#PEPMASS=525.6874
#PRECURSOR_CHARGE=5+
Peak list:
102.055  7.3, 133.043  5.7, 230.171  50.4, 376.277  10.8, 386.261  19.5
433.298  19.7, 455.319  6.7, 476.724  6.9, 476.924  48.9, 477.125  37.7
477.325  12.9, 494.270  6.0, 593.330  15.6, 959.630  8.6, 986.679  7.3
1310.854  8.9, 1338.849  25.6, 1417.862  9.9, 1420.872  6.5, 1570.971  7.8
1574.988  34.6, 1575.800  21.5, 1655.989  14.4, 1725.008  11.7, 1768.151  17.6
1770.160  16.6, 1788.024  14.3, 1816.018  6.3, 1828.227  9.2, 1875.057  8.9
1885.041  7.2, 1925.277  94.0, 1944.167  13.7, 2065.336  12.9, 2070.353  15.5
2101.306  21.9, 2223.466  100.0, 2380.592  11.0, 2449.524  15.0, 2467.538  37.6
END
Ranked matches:
1. [+229.1629]-AHK[+229.1629]GEK[+229.1629]PYGC[+57.0215]SEC[+57.0215]GK[+229.1629] [90%]
Modifications: a TMT 6/10/11-plex tag on the N-terminus, a TMT 6/10/11-plex tag on K3, a TMT 6/10/11-plex tag on K6, carbamidomethylation on C10, carbamidomethylation on C13 and a TMT 6/10/11-plex tag on K15; Precursor error: -0.6 ppm; Intensity explained: 23%; Bonds covered: 6 of 14; From protein: Zinc finger protein 649 (ZNF649, Q9BS31); Protein positions: 255-269; Observed mass: 2623.401 Da
Annotated peaks:
| m/z | ion |
|---|---|
| 376.277 | y1 |
| 433.298 | y2 |
| 593.330 | y3 |
| 1338.849 | b6 |
| 1655.989 | b9 |
| 1816.018 | b10 |
| 1885.041 | b11-H2O |
| 1310.854 | a6 |
| 1788.024 | a10 |
| 102.055 | immonium E |
| 133.043 | immonium C(cam) |
| 230.171 | whole tag |

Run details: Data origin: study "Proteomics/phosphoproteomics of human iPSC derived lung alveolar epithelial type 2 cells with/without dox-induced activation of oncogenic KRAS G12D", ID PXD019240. Derived from Homo sapiens. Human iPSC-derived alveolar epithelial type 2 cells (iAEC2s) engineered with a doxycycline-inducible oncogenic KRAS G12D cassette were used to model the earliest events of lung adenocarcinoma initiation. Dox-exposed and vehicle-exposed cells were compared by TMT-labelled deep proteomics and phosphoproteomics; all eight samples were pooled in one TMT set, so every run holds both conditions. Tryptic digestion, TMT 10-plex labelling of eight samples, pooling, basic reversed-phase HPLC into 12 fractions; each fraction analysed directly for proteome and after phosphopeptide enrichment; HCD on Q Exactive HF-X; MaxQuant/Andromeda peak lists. Recorded for this sample: strain: iPSC line with NKX2-1 GFP and SFTPC tdTomato reporters; material: iPSC-derived alveolar epithelial type 2 cells; genotype: doxycycline-inducible KRAS G12D in AAVS1; extract: whole proteome; tmt mix: doxycycline vs vehicle. Enzyme used for proteolysis: trypsin. These spectra were measured on Q Exactive HF-X. Peaks come from MaxQuant's processed lists, in which most multiply charged fragments are given as 1+.